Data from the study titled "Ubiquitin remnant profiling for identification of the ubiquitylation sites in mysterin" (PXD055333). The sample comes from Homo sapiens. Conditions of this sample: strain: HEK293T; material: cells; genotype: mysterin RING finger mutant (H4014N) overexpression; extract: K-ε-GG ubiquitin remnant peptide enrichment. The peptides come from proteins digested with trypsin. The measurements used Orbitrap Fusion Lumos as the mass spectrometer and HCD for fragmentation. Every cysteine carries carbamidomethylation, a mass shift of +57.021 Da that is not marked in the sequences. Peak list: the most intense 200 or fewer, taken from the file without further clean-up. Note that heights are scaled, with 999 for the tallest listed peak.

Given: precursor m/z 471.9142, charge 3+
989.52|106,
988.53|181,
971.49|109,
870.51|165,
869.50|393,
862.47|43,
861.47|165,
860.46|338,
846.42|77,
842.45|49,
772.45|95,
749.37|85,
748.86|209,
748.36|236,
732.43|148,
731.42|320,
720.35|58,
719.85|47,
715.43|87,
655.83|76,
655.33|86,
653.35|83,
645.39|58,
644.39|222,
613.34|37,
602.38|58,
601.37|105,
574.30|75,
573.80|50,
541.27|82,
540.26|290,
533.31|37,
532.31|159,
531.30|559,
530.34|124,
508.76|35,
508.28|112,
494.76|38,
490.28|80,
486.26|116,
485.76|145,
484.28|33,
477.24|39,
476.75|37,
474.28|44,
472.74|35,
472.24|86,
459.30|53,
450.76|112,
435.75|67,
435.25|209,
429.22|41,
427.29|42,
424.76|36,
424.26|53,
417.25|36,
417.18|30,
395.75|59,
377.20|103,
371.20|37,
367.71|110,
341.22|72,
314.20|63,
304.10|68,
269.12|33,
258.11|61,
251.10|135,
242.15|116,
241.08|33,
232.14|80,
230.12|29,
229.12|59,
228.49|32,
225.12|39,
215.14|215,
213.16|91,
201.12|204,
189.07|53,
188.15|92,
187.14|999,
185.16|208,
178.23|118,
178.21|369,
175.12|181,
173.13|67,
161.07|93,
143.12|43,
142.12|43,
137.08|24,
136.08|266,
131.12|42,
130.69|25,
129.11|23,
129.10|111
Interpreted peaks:
869.50,y7
435.25,y7 2+
175.12,y1
870.51,y7 iso1
530.34,y3
601.37,y4
772.45,y6
161.07,a2
715.43,y5
304.10,b3
435.75,y7 2+ iso1
602.38,y4 iso1
189.07,b2
613.34,y10 2+
417.25,y2
417.18,b4
Likeliest peptide: GMDLQPGNALK[+114.0429]R
Posterior probability: 99%
Molecular formula: C58H100N20O19S | Calculated monoisotopic mass: 1412.7194 Da | Matched intensity: 17% | Protein: Leucine-rich repeat-containing protein 47 (LRRC47, Q8N1G4) | Position in protein: 343-354 | Residues whose order the peaks leave open: G1-M2